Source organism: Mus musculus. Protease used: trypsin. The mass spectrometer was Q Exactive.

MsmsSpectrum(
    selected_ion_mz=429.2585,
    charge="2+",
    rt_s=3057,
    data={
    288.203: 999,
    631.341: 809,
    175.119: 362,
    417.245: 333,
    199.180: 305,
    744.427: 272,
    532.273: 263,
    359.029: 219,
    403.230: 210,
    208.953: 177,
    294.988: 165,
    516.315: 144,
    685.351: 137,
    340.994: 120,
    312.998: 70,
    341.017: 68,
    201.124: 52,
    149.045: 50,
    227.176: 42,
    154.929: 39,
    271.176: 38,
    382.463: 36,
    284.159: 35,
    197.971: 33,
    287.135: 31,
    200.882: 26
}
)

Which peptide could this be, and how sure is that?
- ILVDLER (85%)

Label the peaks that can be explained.
y1	175.119
y3	417.245
y4	532.273
y5	631.341
y6	744.427
b2	227.176
y2-NH3	287.135
a2	199.180